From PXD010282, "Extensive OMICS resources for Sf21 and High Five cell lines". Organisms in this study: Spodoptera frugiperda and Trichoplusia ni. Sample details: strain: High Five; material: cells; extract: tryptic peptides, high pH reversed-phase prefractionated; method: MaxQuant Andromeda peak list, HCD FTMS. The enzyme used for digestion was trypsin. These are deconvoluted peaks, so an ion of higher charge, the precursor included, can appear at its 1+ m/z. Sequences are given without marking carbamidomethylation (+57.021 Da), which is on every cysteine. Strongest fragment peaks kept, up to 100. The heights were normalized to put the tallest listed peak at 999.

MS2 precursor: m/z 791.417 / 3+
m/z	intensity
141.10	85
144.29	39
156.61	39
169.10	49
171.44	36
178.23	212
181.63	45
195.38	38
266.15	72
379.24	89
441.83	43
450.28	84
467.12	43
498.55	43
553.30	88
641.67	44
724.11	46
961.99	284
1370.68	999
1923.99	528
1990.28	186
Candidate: APPLAPPSSLAPPSPHSQPSPSPR
Chance of being right: 60%
Other candidates: -
Neutral mass: 2371.229 Da
Fragment assignments:
- y13, 1370.68
- y19 2+, 961.99
- b4, 379.24
- internal-PPSSLA, 553.30
- a2, 141.10
- b5, 450.28
- b3, 266.15
- b2, 169.10